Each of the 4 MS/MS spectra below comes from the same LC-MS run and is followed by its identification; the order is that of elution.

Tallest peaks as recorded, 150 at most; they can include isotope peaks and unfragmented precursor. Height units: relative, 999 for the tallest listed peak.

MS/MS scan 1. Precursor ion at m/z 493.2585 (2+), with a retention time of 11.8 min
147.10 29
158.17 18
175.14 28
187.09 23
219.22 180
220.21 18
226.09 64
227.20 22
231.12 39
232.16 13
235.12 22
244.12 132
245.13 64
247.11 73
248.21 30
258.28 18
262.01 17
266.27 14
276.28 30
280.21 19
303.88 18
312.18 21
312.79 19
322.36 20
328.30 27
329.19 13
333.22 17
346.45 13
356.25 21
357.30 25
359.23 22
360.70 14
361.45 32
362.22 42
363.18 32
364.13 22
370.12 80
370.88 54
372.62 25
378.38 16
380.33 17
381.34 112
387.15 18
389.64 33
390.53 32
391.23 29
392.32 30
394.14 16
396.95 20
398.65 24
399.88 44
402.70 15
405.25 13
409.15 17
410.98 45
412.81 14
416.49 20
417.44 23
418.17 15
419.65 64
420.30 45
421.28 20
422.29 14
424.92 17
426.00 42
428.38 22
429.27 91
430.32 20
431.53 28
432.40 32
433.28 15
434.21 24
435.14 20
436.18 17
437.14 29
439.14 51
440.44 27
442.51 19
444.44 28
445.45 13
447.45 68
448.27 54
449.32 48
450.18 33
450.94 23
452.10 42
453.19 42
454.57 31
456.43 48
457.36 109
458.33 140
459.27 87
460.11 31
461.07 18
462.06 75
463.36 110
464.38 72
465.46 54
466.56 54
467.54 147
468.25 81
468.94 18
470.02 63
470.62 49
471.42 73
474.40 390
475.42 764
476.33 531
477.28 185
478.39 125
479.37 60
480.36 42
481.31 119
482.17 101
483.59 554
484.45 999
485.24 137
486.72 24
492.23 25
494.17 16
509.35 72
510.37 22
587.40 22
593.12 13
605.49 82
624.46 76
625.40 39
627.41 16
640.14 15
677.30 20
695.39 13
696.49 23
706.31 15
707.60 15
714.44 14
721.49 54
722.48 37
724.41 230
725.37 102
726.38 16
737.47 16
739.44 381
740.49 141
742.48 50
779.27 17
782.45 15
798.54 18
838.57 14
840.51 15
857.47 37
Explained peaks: y1 147.10; a2 219.22; y2 244.12; b2 247.11; b3 362.22; y3 381.34; b4 477.28; p-H2O++ 484.45; y4 509.35; y4 13C 510.37; b5-H2O 587.40; b5 605.49; y5 624.46; y5 13C 625.40; b6-H2O 724.41; y6 739.44; y6 13C 740.49; b6 742.48
First choice: FVDDKHPK
P(correct): 0.99

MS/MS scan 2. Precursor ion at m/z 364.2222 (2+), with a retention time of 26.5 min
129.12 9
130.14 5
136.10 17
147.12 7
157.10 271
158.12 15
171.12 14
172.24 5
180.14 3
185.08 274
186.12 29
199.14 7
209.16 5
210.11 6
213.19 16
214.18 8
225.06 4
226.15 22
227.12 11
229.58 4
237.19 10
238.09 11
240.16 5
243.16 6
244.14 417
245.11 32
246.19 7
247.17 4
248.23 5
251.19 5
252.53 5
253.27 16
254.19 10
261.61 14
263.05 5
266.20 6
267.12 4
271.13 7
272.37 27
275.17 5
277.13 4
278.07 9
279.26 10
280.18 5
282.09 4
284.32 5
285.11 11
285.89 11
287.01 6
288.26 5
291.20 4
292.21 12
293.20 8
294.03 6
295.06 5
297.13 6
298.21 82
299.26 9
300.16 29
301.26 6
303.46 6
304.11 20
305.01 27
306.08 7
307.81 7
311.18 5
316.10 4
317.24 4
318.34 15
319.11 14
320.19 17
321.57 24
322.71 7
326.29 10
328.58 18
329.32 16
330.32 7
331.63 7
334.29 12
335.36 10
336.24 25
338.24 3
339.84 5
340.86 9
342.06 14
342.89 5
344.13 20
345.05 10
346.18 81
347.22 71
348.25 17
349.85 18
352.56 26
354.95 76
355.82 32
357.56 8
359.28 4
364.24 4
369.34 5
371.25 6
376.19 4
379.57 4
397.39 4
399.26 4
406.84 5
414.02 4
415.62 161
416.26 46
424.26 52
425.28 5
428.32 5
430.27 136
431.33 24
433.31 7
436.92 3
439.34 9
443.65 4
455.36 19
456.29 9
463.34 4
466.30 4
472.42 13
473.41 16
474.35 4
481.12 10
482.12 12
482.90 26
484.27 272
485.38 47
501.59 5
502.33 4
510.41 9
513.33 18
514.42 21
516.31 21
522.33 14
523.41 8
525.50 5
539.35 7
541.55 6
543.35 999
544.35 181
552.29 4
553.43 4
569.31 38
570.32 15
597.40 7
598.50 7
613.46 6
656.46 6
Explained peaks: a2 157.10; b2 185.08; y2-H2O 226.15; y2 244.14; b3 298.21; y4 430.27; y4 13C 431.33; b5 484.27; b5 13C 485.38; y5 543.35; y5 13C 544.35
First choice: AILADPK
P(correct): 0.85
Other candidates: another sequence or form (confidence 0.15)

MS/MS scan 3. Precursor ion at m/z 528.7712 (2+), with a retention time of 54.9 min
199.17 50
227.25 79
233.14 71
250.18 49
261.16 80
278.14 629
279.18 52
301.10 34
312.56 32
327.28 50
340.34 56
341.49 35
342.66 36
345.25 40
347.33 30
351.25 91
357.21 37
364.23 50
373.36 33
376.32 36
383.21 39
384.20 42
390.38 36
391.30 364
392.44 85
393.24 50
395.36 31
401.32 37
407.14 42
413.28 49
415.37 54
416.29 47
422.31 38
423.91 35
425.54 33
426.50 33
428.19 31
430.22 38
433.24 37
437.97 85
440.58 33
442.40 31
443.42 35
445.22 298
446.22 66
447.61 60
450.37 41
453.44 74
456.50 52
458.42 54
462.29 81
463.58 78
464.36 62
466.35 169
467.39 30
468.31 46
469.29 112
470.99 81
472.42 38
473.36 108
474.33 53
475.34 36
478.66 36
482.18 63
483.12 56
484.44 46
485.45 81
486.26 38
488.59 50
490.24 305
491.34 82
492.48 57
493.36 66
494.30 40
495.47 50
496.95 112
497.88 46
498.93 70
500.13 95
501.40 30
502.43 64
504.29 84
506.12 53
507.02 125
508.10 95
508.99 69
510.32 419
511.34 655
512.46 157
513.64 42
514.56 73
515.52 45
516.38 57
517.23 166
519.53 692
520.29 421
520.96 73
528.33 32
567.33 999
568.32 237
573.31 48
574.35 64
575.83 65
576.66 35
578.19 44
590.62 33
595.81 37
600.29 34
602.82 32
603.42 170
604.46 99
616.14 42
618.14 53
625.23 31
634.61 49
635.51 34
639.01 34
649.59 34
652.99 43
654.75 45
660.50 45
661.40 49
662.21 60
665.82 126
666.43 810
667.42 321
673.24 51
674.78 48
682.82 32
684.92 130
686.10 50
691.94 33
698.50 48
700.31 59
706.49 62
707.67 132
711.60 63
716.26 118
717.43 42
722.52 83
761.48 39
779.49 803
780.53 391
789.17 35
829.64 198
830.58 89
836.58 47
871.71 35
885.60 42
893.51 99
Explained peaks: a2 250.18; b2-NH3 261.16; b2 278.14; y3 351.25; b3 391.30; b3 13C 392.44; a4 462.29; y4 466.35; y4 13C 467.39; b4-NH3 473.36; b4 490.24; b4 13C 491.34; p-H2O++ 519.53; y5 567.33; y5 13C 568.32; b5-H2O 573.31; b5-NH3 574.35; y6 666.43; y6 13C 667.42; y7-H2O 761.48; y7 779.49; y7 13C 780.53; y8 893.51
First choice: YNLVTDFGK
P(correct): 0.99

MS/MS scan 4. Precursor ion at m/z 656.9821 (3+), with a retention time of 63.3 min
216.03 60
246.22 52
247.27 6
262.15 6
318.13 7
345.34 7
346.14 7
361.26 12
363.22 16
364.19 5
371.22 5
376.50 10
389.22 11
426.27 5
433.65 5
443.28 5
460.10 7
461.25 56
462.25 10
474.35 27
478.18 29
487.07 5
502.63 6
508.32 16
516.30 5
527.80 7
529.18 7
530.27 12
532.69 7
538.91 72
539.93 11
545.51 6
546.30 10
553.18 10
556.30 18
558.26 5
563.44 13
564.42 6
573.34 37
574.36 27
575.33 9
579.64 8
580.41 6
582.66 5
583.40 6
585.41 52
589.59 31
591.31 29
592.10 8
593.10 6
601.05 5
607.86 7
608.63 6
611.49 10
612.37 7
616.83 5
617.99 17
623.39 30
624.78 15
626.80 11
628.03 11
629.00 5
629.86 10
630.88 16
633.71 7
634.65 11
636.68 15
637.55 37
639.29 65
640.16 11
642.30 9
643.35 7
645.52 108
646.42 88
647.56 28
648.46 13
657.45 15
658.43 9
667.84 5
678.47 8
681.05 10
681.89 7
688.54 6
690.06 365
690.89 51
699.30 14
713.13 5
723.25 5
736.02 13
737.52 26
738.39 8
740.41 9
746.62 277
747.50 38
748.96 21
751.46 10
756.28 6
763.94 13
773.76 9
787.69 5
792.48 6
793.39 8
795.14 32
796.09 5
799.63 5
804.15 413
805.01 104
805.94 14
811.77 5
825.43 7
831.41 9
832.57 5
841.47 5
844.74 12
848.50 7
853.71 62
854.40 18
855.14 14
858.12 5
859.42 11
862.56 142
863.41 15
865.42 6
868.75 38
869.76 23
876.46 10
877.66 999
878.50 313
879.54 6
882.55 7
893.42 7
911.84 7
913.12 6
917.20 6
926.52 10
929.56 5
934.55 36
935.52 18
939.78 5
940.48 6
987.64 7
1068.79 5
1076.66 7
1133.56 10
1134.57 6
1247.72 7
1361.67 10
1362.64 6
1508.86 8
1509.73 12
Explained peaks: b2 216.03; y2 246.22; b4-NH3 461.25; b4-NH3 13C 462.25; b4 478.18; y9++ 538.91; b5-H2O 573.34; y15+++ 585.41; y10++ 589.59; b5 591.31; y5 623.39; y11-H2O++ 637.55; y12++ 690.06; y13-H2O++ 737.52; y13++ 746.62; y14-H2O++ 795.14; y14++ 804.15; b15++ 862.56; y15++ 877.66; y16++ 934.55
First choice: TNFDLSNTPIDKDFDAR
P(correct): 0.99

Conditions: The biological source of the sample is Clostridioides difficile 050-P50-2011. Conditions of this sample: material: cells (cytoplasmic proteome); genotype: wild type; treatment: high iron; dose: 15 µM iron; time: exponential growth phase; medium: Clostridium difficile minimal medium (CDMM). enzyme=trypsin. Acquired on LTQ Orbitrap Elite with CID. Fragments were measured at unit resolution, so match them within 0.5 m/z.